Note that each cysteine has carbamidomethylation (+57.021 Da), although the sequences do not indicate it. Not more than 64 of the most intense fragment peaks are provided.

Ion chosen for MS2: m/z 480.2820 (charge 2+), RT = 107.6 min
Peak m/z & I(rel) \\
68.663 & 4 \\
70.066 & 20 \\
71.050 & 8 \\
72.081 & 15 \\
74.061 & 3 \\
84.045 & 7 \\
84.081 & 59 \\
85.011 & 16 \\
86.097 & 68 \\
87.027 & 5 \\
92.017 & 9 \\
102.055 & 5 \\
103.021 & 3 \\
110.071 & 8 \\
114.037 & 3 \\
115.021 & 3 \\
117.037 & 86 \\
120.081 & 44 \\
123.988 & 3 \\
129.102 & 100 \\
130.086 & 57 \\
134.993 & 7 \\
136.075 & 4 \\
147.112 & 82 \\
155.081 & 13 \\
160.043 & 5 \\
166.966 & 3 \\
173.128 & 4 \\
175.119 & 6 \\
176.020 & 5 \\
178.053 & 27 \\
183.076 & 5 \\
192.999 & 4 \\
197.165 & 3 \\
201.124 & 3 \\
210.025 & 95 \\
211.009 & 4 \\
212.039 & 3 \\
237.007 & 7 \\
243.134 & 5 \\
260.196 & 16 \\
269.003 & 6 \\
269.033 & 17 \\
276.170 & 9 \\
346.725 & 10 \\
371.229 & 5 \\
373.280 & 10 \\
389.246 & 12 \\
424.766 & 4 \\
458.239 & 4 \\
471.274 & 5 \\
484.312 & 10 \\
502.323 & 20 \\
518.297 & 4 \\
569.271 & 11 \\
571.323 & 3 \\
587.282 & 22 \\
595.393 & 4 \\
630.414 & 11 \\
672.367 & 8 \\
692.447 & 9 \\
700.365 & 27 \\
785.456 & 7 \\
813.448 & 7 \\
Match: [Gln->pyro-Glu]-QAFKELLK
Conf.: very high
Could also be: none close
PTMs: cyclisation to pyroglutamate on the N-terminus; Precursor error: +0.7 ppm; Share of listed intensity explained: 60%; Backbone bonds with an ion: 7 of 7; Measured neutral mass: 958.549 Da; Order taken from the database: none
Interpreted peaks:
129.102: y(1)-H2O
147.112: y(1)
86.097: L/I immonium
84.081: K-NH3 immonium
130.086: y(1)-NH3
120.081: F immonium
700.365: b(6)
587.282: b(5)
502.323: y(4)
260.196: y(2)
155.081: a(2)
389.246: y(6)(2+)
569.271: b(5)-H2O
630.414: y(5)
484.312: y(4)-H2O
373.280: y(3)
276.170: internal FK
672.367: a(6)
813.448: b(7)
785.456: a(7)
84.045: a(1)
102.055: E immonium
183.076: b(2)
471.274: precursor-H2O(2+)
371.229: internal KEL
243.134: internal EL
458.239: b(4)
518.297: internal FKEL
424.766: y(7)(2+)

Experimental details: The study covers Homo sapiens and Mus musculus. The sample was digested using trypsin. Instrument of acquisition: Q Exactive.